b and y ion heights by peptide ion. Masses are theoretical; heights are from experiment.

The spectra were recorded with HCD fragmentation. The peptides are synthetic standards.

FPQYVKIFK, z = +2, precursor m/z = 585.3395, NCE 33
147.113 200 y(1)+
245.128 120 b(2)+
294.181 260 y(2)+
373.187 90 b(3)+
382.211 20 b(6)++
407.265 100 y(3)+
438.753 30 b(7)++
463.279 40 y(7)++
511.805 999 y(8)++
535.360 140 y(4)+
536.250 50 b(4)+
634.429 160 y(5)+
635.319 60 b(5)+
763.414 60 b(6)+
797.492 470 y(6)+
876.498 110 b(7)+
925.551 340 y(7)+
1022.603 110 y(8)+
1023.566 60 b(8)+

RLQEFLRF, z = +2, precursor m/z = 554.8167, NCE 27
166.086 210 y(1)+
270.192 40 b(2)+
322.187 50 y(2)+
398.251 80 b(3)+
435.271 60 y(3)+
472.277 999 b(7)++
527.294 539 b(4)+
582.340 370 y(4)+
674.362 340 b(5)+
711.382 70 y(5)+
787.446 340 b(6)+
839.441 130 y(6)+
952.525 240 y(7)+

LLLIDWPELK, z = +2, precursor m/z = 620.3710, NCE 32
147.113 30 y(1)+
227.175 999 b(2)+
260.197 120 y(2)+
340.259 220 b(3)+
389.239 20 y(3)+
486.292 599 y(4)+
672.372 430 y(5)+
787.398 410 y(6)+
900.483 350 y(7)+
1013.567 450 y(8)+
1126.651 40 y(9)+